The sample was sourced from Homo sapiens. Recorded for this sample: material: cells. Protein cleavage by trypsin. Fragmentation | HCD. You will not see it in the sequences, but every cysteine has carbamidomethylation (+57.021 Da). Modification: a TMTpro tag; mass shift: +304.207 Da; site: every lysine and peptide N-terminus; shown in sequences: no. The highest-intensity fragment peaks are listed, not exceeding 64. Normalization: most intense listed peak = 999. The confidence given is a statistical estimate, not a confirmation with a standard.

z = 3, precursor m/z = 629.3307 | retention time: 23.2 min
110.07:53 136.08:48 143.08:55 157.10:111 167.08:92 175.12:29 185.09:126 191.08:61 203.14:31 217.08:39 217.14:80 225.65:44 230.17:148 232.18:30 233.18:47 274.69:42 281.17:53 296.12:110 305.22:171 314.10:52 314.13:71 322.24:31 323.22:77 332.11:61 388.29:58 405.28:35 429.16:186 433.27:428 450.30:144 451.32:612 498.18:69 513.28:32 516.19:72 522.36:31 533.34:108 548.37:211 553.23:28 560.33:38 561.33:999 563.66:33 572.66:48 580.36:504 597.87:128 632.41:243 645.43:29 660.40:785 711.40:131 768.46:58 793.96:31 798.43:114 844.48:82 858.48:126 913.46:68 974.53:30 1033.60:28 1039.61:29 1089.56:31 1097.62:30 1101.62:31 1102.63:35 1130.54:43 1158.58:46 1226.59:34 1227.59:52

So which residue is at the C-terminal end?
Lysine, i.e. K.

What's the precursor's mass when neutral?
M = (m/z − 1.00728) × 3 = 1884.970 Da.

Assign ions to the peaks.
451.32 (y1 +K) | 580.36 (y2 +E) | 711.40 (y3 +M) | 798.43 (y4 +S) | 913.46 (y5 +D) | 1226.59 (y8 +PSE) | 433.27 (b1 +Q) | 561.33 (b2 +Q) | 660.40 (b3 +V) | 844.48 (b5 +PS) | 405.28 (a1) | 533.34 (a2) | 632.41 (a3) | 157.10 (int. PS-CO) | 167.08 (int. PS-H2O) | 185.09 (int. PS) | 217.08 (int. SE) | 296.12 (int. PSE-H2O) | 314.10 (int. SED-H2O) | 314.13 (int. PSE) | 332.11 (int. SED) | 429.16 (int. PSED) | 516.19 (int. PSEDS) | 305.22 (cleaved tag)

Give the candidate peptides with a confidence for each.
QQVPSEDSMEK
Assignment confidence: 99%
Other possibilities: none in contention

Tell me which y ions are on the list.
y1, y2, y3, y4, y5 and y8.

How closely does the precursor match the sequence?
Theoretical m/z = 629.3322, thus error = -2.4 ppm.

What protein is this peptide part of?
Kinesin-like protein KIF20A (KIF20A, O95235), residues 54 to 64.